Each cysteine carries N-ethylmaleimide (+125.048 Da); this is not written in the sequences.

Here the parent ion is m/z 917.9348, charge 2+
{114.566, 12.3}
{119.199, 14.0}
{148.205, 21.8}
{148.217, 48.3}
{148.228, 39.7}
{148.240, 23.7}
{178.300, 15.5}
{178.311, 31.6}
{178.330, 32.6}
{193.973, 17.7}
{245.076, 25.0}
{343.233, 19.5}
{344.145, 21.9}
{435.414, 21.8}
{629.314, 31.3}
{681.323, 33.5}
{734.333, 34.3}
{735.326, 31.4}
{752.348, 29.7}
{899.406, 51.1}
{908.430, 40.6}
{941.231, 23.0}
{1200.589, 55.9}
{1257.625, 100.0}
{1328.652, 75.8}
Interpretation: EDVYAGPDNAISVTPMR (90%)
Intensity explained: 36%
Bonds covered: 5 of 16
Peak labels: 245.076 (b2), 344.145 (b3), 629.314 (y12++), 1200.589 (y11), 1257.625 (y12), 1328.652 (y13)

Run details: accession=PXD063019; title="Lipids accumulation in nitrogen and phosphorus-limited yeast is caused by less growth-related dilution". Species in the dataset: Yarrowia lipolytica and Rhodotorula toruloides. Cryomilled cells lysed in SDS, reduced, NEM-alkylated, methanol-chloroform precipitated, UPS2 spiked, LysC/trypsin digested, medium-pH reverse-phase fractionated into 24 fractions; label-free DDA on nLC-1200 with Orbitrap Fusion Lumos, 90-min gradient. Recorded for this sample: strain: IFO0880; material: cells; method: label-free data-dependent acquisition, Orbitrap Fusion Lumos. The protease here was trypsin. Fragmentation was done with HCD.